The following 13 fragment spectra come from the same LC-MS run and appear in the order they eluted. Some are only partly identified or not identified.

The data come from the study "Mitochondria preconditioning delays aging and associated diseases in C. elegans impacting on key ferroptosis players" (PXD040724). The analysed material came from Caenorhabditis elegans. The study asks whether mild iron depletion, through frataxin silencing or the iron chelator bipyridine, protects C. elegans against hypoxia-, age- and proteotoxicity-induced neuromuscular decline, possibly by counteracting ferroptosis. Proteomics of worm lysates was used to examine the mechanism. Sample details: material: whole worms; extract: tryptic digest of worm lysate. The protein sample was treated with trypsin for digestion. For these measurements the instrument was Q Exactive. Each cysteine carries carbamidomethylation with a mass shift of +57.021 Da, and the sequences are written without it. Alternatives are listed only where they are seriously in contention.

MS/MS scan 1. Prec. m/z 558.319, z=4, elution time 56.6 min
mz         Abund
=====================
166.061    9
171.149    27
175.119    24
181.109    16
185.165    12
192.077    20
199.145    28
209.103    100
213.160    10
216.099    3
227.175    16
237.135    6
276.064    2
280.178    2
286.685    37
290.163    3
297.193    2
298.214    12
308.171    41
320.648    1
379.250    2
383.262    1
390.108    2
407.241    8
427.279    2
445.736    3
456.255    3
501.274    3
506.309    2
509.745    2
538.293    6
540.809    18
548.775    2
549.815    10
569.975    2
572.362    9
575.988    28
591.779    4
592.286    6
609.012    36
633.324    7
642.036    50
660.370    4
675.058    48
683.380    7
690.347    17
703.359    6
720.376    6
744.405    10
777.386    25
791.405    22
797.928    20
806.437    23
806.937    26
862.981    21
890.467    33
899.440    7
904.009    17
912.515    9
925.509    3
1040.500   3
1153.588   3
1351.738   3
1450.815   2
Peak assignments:
int. VV-CO	171.149
y1	175.119
a2	181.109
int. VI-CO	185.165
int. VV	199.145
b2	209.103
int. VI	213.160
int. TN	216.099
int. HV	237.135
a3	280.178
y5 2+	286.685
b3-H2O	290.163
int. VVV	298.214
b3	308.171
b4	407.241
y3-NH3	427.279
y9 2+	501.274
b5	506.309
y5	572.362
y15-NH3 2+	797.928
y15 2+	806.437
y15 2+ 13C	806.937
y16 2+	862.981
y17-NH3 2+	904.009
y17 2+	912.515
Assignment: AHVVVIAATNRPNSIDGALRR, probability 90%
Monoisotopic mass: 2229.2454 Da
From protein: Transitional endoplasmic reticulum ATPase homolog 2 (cdc-48.2, P54812)
Stretches of unproven order: A1-H2, A7-P12, N13-D16, G17-R20

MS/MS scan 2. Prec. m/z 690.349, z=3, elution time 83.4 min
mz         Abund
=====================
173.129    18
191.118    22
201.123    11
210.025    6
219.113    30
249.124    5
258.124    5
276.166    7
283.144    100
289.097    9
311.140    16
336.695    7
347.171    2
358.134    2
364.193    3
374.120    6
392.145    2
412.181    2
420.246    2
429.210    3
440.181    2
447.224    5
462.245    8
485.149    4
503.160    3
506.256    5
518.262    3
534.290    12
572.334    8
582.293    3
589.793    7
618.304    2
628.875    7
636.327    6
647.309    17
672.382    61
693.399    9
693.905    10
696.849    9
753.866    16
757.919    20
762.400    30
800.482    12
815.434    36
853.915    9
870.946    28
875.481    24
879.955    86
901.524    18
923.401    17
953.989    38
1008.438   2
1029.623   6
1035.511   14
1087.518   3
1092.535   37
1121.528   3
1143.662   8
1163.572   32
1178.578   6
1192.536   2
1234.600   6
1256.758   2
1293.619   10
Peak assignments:
y2	276.166
a2	283.144
b2	311.140
y5 2+	336.695
int. EDE	374.120
int. FED	392.145
b3	440.181
y3	462.245
int. EDEE	503.160
y9 2+	572.334
y10 2+	628.875
y5	672.382
y11 2+	693.399
y11 2+ 13C	693.905
y12 2+	757.919
y6	800.482
y13 2+	815.434
y14-H2O 2+	870.946
y14 2+	879.955
y7	901.524
y8	1029.623
y9	1143.662
Assignment: YFEDEELNKTKPIWTR, probability 99%
Monoisotopic mass: 2068.0266 Da
From protein: Heat shock protein 90 (hsp-90, Q18688)
Stretches of unproven order: Y1-F2, P12-I13, T15-R16

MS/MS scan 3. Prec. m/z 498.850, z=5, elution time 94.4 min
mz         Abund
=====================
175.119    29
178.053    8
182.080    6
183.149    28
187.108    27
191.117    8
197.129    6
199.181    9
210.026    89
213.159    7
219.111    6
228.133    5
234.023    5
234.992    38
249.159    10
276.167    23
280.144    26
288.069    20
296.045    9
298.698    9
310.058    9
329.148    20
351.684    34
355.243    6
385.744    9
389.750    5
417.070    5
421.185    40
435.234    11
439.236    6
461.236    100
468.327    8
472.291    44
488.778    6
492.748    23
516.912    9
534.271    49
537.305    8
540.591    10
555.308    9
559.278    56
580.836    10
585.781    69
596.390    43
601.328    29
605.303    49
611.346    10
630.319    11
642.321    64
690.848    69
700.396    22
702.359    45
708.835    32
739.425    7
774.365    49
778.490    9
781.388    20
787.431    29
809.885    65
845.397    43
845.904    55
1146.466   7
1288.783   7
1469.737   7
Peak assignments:
y1	175.119
y6 2+	351.684
y3	421.185
y4	534.271
y5	605.303
y6	702.359
b13 2+	708.835
b14 2+	774.365
b15 2+	809.885
b16 2+	845.397
b16 2+ 13C	845.904
Assignment: GTHGDCHALRPTLMAAVPAIMDR, probability 90%
Monoisotopic mass: 2489.2090 Da
From protein: long-chain-fatty-acid--CoA ligase (acs-4, Q20121)
Stretches of unproven order: G1-L13, M21-D22

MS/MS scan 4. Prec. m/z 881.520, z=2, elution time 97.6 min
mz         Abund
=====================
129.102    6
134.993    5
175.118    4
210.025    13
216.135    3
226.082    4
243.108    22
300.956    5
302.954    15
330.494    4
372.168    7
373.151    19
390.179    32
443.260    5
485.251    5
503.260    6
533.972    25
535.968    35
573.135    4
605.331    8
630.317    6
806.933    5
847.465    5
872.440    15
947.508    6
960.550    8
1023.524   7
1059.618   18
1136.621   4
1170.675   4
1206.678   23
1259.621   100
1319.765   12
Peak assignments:
y1-H2O	129.102
b2	216.135
b4	443.260
y5	605.331
y7	847.465
y8	960.550
y9	1059.618
y10	1206.678
y11	1319.765
Assignment: SKNILFVINKPDVFK, probability 99%
Monoisotopic mass: 1761.0189 Da
From protein: Nascent polypeptide-associated complex subunit alpha (icd-2, Q86S66)
Stretches of unproven order: S1-K2, N3-I4, N9-K10, P11-K15

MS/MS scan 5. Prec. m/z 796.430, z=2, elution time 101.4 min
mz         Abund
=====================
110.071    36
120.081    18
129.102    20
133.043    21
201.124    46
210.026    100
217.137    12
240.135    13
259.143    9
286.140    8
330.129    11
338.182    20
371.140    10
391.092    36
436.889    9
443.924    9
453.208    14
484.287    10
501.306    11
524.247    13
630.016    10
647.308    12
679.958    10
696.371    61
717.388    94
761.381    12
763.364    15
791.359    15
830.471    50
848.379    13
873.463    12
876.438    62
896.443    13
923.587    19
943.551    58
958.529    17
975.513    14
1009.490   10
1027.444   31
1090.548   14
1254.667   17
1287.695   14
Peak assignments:
immonium H	110.071
y1-H2O	129.102
immonium C(cam)	133.043
b2	201.124
b3	338.182
b4	453.208
y4	484.287
b5	524.247
y12 2+	696.371
y11	1254.667
Assignment: SLHDALCVLVTHVK, probability 90%
Monoisotopic mass: 1590.8552 Da
From protein: T-complex protein 1 subunit beta (cct-2, P47207)
Stretches of unproven order: S1-L2, L6-V10, T11-K14

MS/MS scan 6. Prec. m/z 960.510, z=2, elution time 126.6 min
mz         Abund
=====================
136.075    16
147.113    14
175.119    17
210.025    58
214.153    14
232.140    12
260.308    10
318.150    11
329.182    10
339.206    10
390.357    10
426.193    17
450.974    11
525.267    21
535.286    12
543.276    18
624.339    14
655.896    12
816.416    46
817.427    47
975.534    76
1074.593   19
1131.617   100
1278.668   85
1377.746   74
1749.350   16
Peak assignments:
y1	175.119
y2	232.140
int. GGTI	329.182
b5-H2O	426.193
b6-H2O	525.267
b6	543.276
b7-H2O	624.339
y11	975.534
y12	1074.593
y13	1131.617
y14	1278.668
y15	1377.746
Assignment: GTVDAVVFGVGTGGTITGVGR, probability 90%
Monoisotopic mass: 1919.0112 Da
From protein: Cysteine synthase 1 (cysl-1, Q93244)
Stretches of unproven order: G1-V6, G11-V19

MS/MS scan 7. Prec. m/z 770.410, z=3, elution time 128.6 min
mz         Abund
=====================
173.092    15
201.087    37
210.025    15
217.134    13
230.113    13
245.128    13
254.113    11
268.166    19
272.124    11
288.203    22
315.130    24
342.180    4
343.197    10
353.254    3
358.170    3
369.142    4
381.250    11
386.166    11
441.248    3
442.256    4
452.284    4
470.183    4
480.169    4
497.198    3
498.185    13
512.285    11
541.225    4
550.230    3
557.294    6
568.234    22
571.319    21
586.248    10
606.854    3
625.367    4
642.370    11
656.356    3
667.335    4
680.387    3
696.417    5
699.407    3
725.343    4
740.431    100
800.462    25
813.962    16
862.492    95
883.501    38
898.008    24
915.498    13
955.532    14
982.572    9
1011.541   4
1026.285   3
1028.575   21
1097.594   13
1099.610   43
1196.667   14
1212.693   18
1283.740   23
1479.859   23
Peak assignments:
a2	173.092
b2	201.087
int. PF-CO	217.134
int. PF	245.128
b3-H2O	254.113
int. PVA	268.166
b3	272.124
y2	288.203
int. AEN	315.130
int. PFP	342.180
int. PVAI	381.250
int. AAEN	386.166
int. PFPV	441.248
int. PVAIA	452.284
b5-H2O	497.198
b5-NH3	498.185
int. PFPVA	512.285
b6-H2O	568.234
y5	571.319
b6	586.248
y11 2+	606.854
int. PFPVAI	625.367
y12 2+	642.370
y6	699.407
y14 2+	740.431
y7	800.462
y15 2+	813.962
y16 2+	862.492
y17 2+	898.008
y8	915.498
y9-NH3	1011.541
y9	1028.575
y10	1099.610
y11	1212.693
y12	1283.740
y14	1479.859
Assignment: EAAENAPFPVAIALDTKGPEIR, probability 98%
Monoisotopic mass: 2308.2063 Da
From protein: Pyruvate kinase (pyk-2, Q23539)
Stretches of unproven order: E1-A2, E4-N5, P9-V10, G18-E20, I21-R22

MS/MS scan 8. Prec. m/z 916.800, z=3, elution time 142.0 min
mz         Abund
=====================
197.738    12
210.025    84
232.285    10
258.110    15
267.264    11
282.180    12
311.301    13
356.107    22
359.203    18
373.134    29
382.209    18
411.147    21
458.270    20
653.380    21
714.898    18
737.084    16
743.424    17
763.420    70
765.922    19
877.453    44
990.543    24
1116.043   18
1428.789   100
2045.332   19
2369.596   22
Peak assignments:
b2	258.110
b3-NH3	356.107
y3	359.203
b3	373.134
y7 2+	382.209
y4	458.270
y13 2+	714.898
y7	763.420
y8	877.453
y9	990.543
y13	1428.789
Assignment: QEDMPFTAEGLTPDIIINPHAVPSR, probability 90%
Monoisotopic mass: 2747.3589 Da
From protein: DNA-directed RNA polymerase II subunit RPB2 (rpb-2, Q10578)
Stretches of unproven order: Q1-E2, M4-T12, P13-I16, P19-A21, P23-R25

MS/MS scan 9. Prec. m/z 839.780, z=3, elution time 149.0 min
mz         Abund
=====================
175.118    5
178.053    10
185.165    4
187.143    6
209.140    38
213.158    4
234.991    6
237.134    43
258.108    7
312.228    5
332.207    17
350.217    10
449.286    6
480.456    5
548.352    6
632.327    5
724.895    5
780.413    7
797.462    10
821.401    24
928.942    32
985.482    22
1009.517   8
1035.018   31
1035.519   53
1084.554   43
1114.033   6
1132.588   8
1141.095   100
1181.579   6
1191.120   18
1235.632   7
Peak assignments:
y1	175.118
int. VL-CO	185.165
a2	209.140
int. VL	213.158
b2	237.134
int. VLV	312.228
b3-H2O	332.207
b3	350.217
b4	449.286
b5	548.352
y6	632.327
y17 2+	928.942
y18 2+	985.482
y19 2+	1035.018
y19 2+ 13C	1035.519
y20 2+	1084.554
y21-NH3 2+	1132.588
y21 2+	1141.095
Assignment: HVLVVLTDMSSYAEALREVSAAR, probability 90%
Monoisotopic mass: 2516.3057 Da
From protein: V-type proton ATPase subunit B 1 (vha-12, Q19626)
Stretches of unproven order: H1-V2, T7-R17, E18-A22

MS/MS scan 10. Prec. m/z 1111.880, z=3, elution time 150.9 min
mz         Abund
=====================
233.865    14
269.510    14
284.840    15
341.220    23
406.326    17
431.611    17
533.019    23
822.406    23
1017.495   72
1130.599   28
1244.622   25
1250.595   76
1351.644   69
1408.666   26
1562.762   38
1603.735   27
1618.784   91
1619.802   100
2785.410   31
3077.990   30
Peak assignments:
int. LLN	341.220
y6	822.406
b9	1017.495
b11	1244.622
y10	1250.595
y11	1351.644
Assignment: SMAEVEKELLNGQSAQGPLTAEEVYLMMHK, probability 60%

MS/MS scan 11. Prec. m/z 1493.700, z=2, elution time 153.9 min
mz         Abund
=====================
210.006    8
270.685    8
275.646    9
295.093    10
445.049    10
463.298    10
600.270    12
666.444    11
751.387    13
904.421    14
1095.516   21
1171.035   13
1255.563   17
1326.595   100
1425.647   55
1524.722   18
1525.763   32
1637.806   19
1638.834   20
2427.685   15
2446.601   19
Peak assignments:
b6-H2O	600.270
y7	751.387
b9	904.421
y11	1095.516
y12	1255.563
y13	1326.595
y14	1425.647
y15	1524.722
y16	1637.806
Assignment: NMITGTSQADCAVLVVACGTGEFEAGISK, probability 90%
Monoisotopic mass: 2985.3882 Da
From protein: Elongation factor 1-alpha (eef-1A.1, P53013)
Stretches of unproven order: N1-A9, D10-V13, G19-E22, F23-K29

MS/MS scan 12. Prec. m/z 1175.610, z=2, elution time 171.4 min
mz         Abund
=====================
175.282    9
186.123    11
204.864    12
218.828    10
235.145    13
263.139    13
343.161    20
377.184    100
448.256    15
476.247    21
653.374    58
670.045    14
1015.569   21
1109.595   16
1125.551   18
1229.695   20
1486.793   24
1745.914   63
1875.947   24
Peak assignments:
a2	235.145
b2	263.139
int. NVE	343.161
b3	377.184
a4	448.256
b4	476.247
y9	1015.569
y11	1229.695
y13	1486.793
y16	1745.914
Assignment: YVNVEGTTQETLAEEIIEIAK, probability 90%
Monoisotopic mass: 2349.1951 Da
From protein: Probable phytanoyl-CoA dioxygenase (ZK550.6, O62515)
Stretches of unproven order: Y1-V2, G6-T8, Q9-E10, T11-L12, A13-K21

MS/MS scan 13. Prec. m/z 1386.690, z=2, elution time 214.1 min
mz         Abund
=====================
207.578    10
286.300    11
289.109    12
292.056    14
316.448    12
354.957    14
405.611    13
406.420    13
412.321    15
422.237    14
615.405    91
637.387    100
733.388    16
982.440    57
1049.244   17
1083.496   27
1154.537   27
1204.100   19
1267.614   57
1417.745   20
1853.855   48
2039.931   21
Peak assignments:
y3	422.237
b7	733.388
y7	982.440
y8	1083.496
y9	1154.537
y10	1267.614
y15	1853.855
Assignment: ASLYNAISVEETQVLATWMNEFQK, probability 90%
Monoisotopic mass: 2771.3476 Da
From protein: Probable phosphoserine aminotransferase (F26H9.5, P91856)
Stretches of unproven order: A1-I7, S8-V9, E10-V14, W18-E21, F22-K24